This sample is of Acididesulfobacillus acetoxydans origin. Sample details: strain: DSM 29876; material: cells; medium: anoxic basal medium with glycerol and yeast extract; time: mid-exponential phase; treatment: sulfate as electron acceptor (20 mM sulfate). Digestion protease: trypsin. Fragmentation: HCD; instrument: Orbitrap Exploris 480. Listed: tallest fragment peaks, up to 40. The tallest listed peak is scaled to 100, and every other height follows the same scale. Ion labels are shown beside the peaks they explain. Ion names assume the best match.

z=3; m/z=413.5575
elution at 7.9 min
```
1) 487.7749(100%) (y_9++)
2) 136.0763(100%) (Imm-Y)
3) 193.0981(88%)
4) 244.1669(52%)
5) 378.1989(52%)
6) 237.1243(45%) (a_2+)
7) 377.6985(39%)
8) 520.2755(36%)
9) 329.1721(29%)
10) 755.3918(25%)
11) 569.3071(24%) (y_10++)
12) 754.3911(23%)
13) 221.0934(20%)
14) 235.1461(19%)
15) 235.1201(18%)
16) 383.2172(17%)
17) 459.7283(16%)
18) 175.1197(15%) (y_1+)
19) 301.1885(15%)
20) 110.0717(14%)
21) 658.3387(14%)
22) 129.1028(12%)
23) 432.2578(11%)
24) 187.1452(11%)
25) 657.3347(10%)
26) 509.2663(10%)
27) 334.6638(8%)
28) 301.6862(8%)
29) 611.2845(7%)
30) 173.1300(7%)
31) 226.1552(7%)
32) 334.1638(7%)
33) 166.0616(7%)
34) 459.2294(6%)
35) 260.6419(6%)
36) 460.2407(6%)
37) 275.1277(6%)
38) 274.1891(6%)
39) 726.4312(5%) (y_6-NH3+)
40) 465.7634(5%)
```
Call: TYGSSPIRTTR
How sure: fairly confident
Other contenders: none
PTMs: none
Molecular formula: C52H87N17O18
Mass error: +7.4 ppm
Protein match: Dihydroprymidine dehydrogenase domain II, 4Fe-4S cluster (DEACI_4127, A0A8S0WRH5)
Location: 853-863
Species: Acididesulfobacillus acetoxydans
Observed mass: 1237.651 Da